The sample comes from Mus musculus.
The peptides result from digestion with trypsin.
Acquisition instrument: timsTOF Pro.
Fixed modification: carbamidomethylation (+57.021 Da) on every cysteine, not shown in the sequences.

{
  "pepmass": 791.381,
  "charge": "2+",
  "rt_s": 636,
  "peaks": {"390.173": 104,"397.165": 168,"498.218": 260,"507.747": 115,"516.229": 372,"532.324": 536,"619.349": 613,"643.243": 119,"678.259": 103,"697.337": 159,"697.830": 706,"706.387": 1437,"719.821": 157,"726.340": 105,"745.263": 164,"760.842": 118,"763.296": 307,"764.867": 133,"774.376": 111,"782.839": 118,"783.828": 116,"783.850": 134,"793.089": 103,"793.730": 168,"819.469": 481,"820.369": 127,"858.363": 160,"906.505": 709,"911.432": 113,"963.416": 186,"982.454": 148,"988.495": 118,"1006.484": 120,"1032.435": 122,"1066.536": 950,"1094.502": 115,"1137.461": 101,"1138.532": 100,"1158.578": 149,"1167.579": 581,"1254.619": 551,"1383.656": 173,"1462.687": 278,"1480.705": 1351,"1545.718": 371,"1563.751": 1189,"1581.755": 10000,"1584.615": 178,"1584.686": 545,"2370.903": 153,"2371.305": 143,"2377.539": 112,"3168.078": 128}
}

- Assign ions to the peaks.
  y4 = 532.324; y5 +S = 619.349; y6 +S = 706.387; y7 +L = 819.469; y8 +S = 906.505; y9 +C = 1066.536; y10 +T = 1167.579; y11 +S = 1254.619; y12 +E = 1383.656; y13 +P = 1480.705; b5 = 516.229; b7 +CS = 763.296; b9 +LS = 963.416; y13-H2O = 1462.687; b4-H2O = 397.165; b5-H2O = 498.218; b8-H2O = 858.363; b10-H2O = 1032.435; precursor = 1581.755

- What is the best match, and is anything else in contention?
  TPESTCSLSSPFLR (confident, 99%)

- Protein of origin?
  Proteasome assembly chaperone 1 (Psmg1, Q9JK23), residues 178 to 191.

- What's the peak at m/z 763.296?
  m/z 763.296 is identified as b7, representing the first 7 residues (TPESTCS), charge 1+.